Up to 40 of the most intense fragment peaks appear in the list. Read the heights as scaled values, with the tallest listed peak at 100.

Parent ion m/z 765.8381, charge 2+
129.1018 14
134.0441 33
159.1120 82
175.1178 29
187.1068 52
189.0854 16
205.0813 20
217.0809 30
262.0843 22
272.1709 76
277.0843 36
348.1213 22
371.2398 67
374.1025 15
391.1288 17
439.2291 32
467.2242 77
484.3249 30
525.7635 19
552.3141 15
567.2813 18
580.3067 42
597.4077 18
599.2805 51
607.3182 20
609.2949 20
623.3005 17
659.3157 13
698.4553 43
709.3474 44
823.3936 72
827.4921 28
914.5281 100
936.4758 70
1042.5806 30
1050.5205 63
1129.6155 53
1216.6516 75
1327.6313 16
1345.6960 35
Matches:
#1 SELHIENLNM(ox)EAD | 0.99
Molecular formula: C62H99N17O26S; Monoisotopic mass: 1529.6668 Da; Cleavage: one end was not made by the enzyme
Fragment ions: 134.0441 y1, 189.0854 a2, 205.0813 y2, 217.0809 b2, 348.1213 int(M(ox)EA), 391.1288 int(NM(ox)E), 439.2291 a4, 467.2242 b4, 525.7635 b9^2, 552.3141 a5, 580.3067 b5, 599.2805 b10^2, 709.3474 b6, 823.3936 b7, 936.4758 b8, 1050.5205 b9

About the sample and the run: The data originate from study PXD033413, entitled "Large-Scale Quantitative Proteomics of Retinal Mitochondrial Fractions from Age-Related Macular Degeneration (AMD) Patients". Origin (species): Homo sapiens. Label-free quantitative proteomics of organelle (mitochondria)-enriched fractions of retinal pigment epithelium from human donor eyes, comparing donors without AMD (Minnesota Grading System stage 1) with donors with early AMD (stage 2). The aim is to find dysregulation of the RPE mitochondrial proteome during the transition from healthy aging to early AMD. Recorded for this sample: material: retinal pigment epithelium, organelle-enriched fraction; clinical group: early AMD (Minnesota Grading System stage 2). Peptides were generated by digestion with trypsin. The measurements were made on Orbitrap Fusion Lumos.